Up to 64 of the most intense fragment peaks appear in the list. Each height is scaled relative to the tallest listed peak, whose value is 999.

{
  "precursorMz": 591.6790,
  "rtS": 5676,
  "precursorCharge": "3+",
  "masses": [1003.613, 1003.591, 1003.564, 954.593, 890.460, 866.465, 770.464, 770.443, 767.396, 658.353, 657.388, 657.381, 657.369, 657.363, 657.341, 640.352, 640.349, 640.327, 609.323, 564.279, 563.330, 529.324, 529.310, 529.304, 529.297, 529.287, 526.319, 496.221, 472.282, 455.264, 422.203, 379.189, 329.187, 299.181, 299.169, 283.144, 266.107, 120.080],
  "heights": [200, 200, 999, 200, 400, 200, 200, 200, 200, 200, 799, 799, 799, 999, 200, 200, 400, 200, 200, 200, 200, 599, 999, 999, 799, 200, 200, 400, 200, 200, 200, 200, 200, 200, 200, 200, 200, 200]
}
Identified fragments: 472.282 y4; 529.310 y5; 657.369 y6; 329.187 y6^2; 770.443 y7; 526.319 y10^2; 496.221 b4; 1003.564 b9; 455.264 y4-NH3; 640.349 y6-NH3; 283.144 a2; 120.080 immonium F
Best hit: FYQGLLPALIQGPLSR (confidence 0.90)
Mods: none; Monoisotopic mass: 1771.9985 Da; Explained intensity: 35%; Protein: Uncharacterized protein (CHLRE_11g467535v5, A8JF47); Location: 176-191; Stretches of unproven order: F1-G4, P7-L9, P13-R16

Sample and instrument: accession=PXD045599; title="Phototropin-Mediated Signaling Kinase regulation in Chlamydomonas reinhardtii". Sampled organism(s): Chlamydomonas reinhardtii. Phosphoproteomics of Chlamydomonas reinhardtii wild type and phototropin mutant cells to find kinases in the phototropin signaling pathway. Cells were dark acclimated and then exposed to blue light. The protease here was trypsin. Tandem mass spectra were obtained on TripleTOF 5600.